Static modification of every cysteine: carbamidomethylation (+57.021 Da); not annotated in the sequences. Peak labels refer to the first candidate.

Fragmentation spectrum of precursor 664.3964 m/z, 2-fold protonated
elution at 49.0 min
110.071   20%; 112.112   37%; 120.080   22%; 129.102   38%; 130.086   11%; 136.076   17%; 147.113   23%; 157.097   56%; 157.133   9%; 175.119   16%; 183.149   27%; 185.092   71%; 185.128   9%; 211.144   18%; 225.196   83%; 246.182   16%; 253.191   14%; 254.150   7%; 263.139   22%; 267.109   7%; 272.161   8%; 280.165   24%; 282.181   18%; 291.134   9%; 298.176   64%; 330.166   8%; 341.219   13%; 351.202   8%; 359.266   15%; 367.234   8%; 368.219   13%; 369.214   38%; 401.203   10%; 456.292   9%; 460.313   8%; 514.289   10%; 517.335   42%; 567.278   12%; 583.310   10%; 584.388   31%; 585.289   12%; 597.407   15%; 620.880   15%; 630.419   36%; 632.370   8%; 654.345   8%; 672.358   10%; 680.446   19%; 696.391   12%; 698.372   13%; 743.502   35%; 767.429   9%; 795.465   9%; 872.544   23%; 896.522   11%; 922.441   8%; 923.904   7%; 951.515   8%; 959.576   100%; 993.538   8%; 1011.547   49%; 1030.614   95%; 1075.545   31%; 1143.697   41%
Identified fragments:
y(9)+: 959.576
y(10)+: 1030.614
b(2)+: 185.092
b(3)+: 298.176
a(2)+: 157.097
y(5)+: 517.335
y(11)+: 1143.697
b(4)+: 369.214
y(1)-H2O+: 129.102
y(6)+: 630.419
y(7)+: 743.502
internal PL-CO: 183.149
b(3)-H2O+: 280.165
y(1)+: 147.113
y(8)+: 872.544
internal PL: 211.144
internal PLA: 282.181
y(2)+: 246.182
y(12)++: 620.880
y(3)+: 359.266
a(4)+: 341.219
b(7)+: 698.372
b(6)+: 585.289
b(6)-H2O+: 567.278
y(1)-NH3+: 130.086
internal LASE: 401.203
internal LA-CO: 157.133
internal LA: 185.128
b(10)-H2O+: 951.515
y(4)+: 460.313
b(4)-H2O+: 351.202
internal SEI: 330.166
internal LAS: 272.161
internal LAS-H2O: 254.150
Peptide: SPLASEIIGTIVK
Probability correct: 99%
Elemental formula: C60H106N14O19 | Theoretical neutral mass: 1326.7759 Da | Precursor error: +1.8 ppm | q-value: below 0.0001 | Precursor neutral mass: 1326.778 Da | Residues the ladder does not order: none

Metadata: Species sampled: Prevotella intermedia ATCC 25611 = DSM 20706. Sample details: strain: ATCC 25611; medium: brain-heart infusion and tryptic soy broth with hemin, vitamin K and cysteine; time: 24 h growth. For digestion, trypsin was used. Run on Orbitrap Fusion Lumos.